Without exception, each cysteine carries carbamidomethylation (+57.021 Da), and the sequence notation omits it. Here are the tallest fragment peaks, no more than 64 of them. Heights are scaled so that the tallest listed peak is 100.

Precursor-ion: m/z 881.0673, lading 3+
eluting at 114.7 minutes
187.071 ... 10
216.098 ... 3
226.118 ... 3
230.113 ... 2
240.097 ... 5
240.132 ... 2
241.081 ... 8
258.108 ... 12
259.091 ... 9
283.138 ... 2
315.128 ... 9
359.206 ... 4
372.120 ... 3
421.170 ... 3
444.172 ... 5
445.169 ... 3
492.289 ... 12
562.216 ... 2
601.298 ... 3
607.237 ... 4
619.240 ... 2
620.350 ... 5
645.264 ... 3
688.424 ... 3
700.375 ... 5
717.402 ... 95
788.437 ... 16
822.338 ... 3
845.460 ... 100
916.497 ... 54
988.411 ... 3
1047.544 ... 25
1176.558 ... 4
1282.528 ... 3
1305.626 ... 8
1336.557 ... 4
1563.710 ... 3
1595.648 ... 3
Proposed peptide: GEQEYSQQKEEEEMAGAPQGLFR - very strong
Mods: none; Molecular formula: C111H169N31O42S; Matched intensity: 92%; Bonds covered: 14 of 22; Order taken from the database: G1-E2, S6-Q7, Q8-K9, G20-R23
Interpreted peaks:
187.071 ... 10 [b(2)]
216.098 ... 3 [internal-SQ]
226.118 ... 3 [internal-PQ]
230.113 ... 2 [internal-EQ-CO]
240.097 ... 5 [internal-EQ-H2O]
240.132 ... 2 [n/a]
241.081 ... 8 [internal-EE-H2O]
258.108 ... 12 [internal-EQ]
259.091 ... 9 [internal-EE]
283.138 ... 2 [internal-PQG]
315.128 ... 9 [b(3)]
359.206 ... 4 [y(6) 2+]
372.120 ... 3 [n/a]
421.170 ... 3 [internal-QEY]
444.172 ... 5 [b(4)]
445.169 ... 3 [n/a]
492.289 ... 12 [y(4)]
562.216 ... 2 [n/a]
601.298 ... 3 [n/a]
607.237 ... 4 [b(5)]
619.240 ... 2 [n/a]
620.350 ... 5 [y(5)]
645.264 ... 3 [n/a]
688.424 ... 3 [n/a]
700.375 ... 5 [y(6)-NH3]
717.402 ... 95 [y(6)]
788.437 ... 16 [y(7)]
822.338 ... 3 [b(7)]
845.460 ... 100 [y(8)]
916.497 ... 54 [y(9)]
988.411 ... 3 [n/a]
1047.544 ... 25 [y(10)]
1176.558 ... 4 [n/a]
1282.528 ... 3 [n/a]
1305.626 ... 8 [y(12)]
1336.557 ... 4 [b(11)]
1563.710 ... 3 [y(14)]
1595.648 ... 3 [n/a]

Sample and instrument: The study's record names Macaca mulatta and Rattus norvegicus. Recorded for this sample: material: dorsolateral prefrontal cortex; time: 28.6 years of age; age group: aged; extract: heat-stable fraction, total lysate (unenriched). The proteins were cleaved with trypsin. Instrument = Q Exactive.